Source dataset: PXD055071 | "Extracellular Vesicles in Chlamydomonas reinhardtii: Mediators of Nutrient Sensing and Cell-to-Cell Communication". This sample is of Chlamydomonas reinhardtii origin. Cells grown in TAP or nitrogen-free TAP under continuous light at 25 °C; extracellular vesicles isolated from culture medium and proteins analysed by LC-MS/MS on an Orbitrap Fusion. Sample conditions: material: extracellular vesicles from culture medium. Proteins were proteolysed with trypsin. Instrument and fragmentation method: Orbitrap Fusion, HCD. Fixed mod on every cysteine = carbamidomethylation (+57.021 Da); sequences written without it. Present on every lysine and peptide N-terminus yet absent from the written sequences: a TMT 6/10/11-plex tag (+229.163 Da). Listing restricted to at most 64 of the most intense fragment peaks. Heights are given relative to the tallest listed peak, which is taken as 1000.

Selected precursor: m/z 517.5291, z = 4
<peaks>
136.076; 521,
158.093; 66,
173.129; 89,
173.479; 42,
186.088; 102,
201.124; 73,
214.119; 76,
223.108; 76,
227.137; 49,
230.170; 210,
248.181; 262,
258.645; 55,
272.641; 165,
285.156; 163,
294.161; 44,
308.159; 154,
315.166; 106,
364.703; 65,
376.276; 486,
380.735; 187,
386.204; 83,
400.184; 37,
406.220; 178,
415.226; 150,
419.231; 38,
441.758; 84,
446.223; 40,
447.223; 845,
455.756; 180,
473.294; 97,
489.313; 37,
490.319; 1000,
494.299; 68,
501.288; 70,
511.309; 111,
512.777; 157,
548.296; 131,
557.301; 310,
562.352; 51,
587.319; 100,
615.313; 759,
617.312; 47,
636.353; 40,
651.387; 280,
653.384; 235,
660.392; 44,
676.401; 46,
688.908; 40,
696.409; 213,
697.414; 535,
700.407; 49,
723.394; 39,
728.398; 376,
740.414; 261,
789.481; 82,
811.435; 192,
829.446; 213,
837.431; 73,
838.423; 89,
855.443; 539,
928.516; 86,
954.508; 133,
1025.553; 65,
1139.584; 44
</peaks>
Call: GCPALTVNAVDSYNK
How sure: almost certain
Other candidates: none in contention
PTMs: only the fixed ones; Elemental formula: C84[13C]8H149N21[15N]2O28S; Intensity explained: 65%; Cleavages seen: 12 of 14; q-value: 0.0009; Neutral mass: 2066.087 Da
What each peak is: 376.276 [y1], 490.319 [y2], 653.384 [y3], 740.414 [y4], 855.443 [y5], 954.508 [y6], 1025.553 [y7], 1139.584 [y8], 447.223 [b2], 615.313 [b4], 728.398 [b5], 829.446 [b6], 928.516 [b7], 473.294 [y2-NH3], 636.353 [y3-NH3], 723.394 [y4-NH3], 837.431 [y5-H2O], 838.423 [y5-NH3], 811.435 [b6-H2O], 419.231 [a2], 587.319 [a4], 700.407 [a5], 158.093 [internal-NA-CO], 173.129 [internal-TV-CO], 186.088 [internal-NA], 201.124 [internal-TV], 214.119 [internal-VN], 285.156 [internal-VNA], 315.166 [internal-TVN], 386.204 [internal-TVNA], 400.184 [internal-NAVD], 136.076 [immonium Y], 230.170 [intact tag]